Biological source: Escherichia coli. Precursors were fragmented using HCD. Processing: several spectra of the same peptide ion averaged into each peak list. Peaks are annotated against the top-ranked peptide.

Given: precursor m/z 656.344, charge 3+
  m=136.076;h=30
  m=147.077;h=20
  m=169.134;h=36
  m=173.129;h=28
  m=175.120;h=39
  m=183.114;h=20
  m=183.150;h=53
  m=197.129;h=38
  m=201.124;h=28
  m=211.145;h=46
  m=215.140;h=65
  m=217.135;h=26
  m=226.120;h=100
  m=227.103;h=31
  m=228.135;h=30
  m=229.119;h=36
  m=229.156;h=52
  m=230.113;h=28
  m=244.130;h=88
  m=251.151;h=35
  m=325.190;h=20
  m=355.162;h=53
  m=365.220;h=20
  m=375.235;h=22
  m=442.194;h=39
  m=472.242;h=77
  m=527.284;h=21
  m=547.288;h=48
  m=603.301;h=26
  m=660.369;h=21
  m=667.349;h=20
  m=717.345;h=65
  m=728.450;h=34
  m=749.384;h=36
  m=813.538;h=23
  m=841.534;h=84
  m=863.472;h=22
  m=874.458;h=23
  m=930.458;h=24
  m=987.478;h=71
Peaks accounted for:
| m/z | ion |
|---|---|
| 175.12 | y1 +R |
| 603.30 | y4 +WQN |
| 717.35 | y5 +N |
| 930.46 | y8 +GGV |
| 987.48 | y9 +G |
| 211.15 | b2 +LP |
| 667.35 | b6 |
| 863.47 | b8-H2O |
| 183.15 | a2 |
Candidates:
1. LPVMPELTVGGGVNWQNR [very likely]
PTMs: none | Chemical formula: C87H139N25O25S | Matched intensity: 23% | Cleavages seen: 7 of 17 | Residues the ladder does not order: L1-P2, V3-E6, L7-V9, G11-V13, W15-N17